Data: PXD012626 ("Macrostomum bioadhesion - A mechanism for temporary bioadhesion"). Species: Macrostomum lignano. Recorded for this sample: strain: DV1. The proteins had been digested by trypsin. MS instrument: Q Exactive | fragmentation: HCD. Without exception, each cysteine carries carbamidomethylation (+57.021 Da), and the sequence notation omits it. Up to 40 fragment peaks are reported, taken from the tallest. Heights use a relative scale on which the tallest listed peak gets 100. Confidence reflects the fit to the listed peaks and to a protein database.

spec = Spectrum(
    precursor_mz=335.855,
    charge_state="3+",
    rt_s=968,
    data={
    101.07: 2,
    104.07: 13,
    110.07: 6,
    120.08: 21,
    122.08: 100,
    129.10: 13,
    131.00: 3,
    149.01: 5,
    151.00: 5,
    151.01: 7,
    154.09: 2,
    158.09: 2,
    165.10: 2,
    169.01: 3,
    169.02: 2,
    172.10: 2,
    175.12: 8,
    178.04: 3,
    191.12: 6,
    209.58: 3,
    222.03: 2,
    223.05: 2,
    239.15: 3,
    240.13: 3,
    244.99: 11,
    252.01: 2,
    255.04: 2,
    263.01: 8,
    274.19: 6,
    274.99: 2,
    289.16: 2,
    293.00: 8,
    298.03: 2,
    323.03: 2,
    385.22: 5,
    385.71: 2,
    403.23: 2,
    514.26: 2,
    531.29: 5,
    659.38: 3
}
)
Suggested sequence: AFQKQEVR
Certainty: 0.99
Modified residues: none
Order not fixed by the main ion series: A1-Q3
Labelled peaks: 175.12 is y1, 274.19 is y2, 403.23 is y3, 531.29 is y4, 659.38 is y5, 158.09 is y1-NH3, 385.22 is y3-H2O, 514.26 is y4-NH3, 385.71 is y6-NH3(2+), 191.12 is a2, 101.07 is Imm-Q, 120.08 is Imm-F